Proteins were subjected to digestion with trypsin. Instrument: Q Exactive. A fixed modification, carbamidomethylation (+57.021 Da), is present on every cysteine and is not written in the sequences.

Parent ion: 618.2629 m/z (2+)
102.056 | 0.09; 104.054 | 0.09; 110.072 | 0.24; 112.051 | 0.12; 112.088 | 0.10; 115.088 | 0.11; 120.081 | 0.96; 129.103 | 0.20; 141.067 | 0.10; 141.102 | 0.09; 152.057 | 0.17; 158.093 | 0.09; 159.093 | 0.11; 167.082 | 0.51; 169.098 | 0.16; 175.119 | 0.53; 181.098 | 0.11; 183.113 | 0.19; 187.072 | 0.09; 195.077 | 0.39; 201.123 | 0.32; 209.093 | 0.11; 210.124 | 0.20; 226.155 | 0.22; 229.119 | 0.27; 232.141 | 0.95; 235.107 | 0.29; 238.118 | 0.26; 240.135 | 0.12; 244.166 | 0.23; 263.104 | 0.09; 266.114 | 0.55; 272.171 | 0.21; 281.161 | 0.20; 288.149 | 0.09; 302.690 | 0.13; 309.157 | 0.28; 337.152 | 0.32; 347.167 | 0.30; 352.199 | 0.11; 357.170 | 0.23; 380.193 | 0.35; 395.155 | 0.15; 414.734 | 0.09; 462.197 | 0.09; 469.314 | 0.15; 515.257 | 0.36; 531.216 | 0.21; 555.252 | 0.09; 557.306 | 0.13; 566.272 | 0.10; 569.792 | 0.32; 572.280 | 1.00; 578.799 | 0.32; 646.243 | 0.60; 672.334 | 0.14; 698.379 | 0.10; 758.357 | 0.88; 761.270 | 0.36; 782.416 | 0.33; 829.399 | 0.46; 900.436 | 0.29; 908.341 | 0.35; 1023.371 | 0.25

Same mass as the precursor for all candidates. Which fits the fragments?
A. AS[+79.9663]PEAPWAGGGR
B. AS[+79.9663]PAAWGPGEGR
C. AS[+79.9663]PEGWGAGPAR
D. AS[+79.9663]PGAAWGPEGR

Result: B, AS[+79.9663]PAAWGPGEGR.

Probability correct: 0.99
Peak annotations:
mz,ion
102.056,imm E
112.088,imm R-NH3
141.067,b2-H3PO4
158.093,y1-NH3
159.093,imm W
175.119,y1
232.141,y2
238.118,b3-H3PO4
240.135,int PAA
309.157,b4-H3PO4
380.193,b5-H3PO4
515.257,y5
555.252,y6-NH3
566.272,b6-H3PO4
572.280,y6
646.243,b6-H2O
758.357,y7
829.399,y8
900.436,y9